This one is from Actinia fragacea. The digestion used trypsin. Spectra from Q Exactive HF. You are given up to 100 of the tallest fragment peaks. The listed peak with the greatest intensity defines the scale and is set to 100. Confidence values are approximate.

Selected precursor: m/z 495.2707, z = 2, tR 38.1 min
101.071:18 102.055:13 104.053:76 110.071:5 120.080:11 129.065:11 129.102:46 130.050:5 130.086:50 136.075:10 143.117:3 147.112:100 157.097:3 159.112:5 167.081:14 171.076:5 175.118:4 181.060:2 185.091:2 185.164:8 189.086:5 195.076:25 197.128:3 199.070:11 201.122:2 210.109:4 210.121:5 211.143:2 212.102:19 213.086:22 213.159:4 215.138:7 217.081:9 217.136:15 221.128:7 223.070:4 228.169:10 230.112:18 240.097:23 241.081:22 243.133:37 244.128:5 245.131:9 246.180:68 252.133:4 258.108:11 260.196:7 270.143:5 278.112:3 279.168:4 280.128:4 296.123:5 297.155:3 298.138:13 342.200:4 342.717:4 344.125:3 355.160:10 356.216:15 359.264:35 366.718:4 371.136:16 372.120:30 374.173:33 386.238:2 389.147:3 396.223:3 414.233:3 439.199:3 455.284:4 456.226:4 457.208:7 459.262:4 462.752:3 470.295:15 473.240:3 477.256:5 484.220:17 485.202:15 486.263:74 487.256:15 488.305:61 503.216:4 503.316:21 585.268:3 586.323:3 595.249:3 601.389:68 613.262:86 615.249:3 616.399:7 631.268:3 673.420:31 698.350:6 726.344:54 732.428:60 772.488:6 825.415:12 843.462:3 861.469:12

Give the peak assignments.
147.11 -> y1 | 246.18 -> y2 | 359.26 -> y3 | 488.31 -> y4 | 601.39 -> y5 | 732.43 -> y6 | 366.72 -> y6^2 | 861.47 -> y7 | 258.11 -> b2 | 389.15 -> b3 | 631.27 -> b5 | 129.10 -> y1-H2O | 130.09 -> y1-NH3 | 228.17 -> y2-H2O | 470.30 -> y4-H2O | 843.46 -> y7-H2O | 240.10 -> b2-H2O | 241.08 -> b2-NH3 | 371.14 -> b3-H2O | 372.12 -> b3-NH3 | 484.22 -> b4-H2O | 485.20 -> b4-NH3 | 613.26 -> b5-H2O | 726.34 -> b6-H2O | 825.42 -> b7-H2O | 101.07 -> a1 | 230.11 -> a2 | 486.26 -> precursor-H2O^2 | 185.16 -> int. IV-CO | 213.16 -> int. IV | 215.14 -> int. LE-CO | 217.14 -> int. ML-CO | 243.13 -> int. LE | 245.13 -> int. ML | 342.20 -> int. EIV | 356.22 -> int. LEI | 374.17 -> int. EML | 455.28 -> int. LEIV | 487.26 -> int. MLEI | 503.22 -> int. EMLE | 102.06 -> imm E | 104.05 -> imm M

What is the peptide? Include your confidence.
QEMLEIVK, 99%

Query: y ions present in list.
y1, y2, y3, y4, y5, y6 and y7.

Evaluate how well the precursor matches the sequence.
Calculated m/z: 495.2704; error: +0.5 ppm.

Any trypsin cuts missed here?
Missed sites: 0.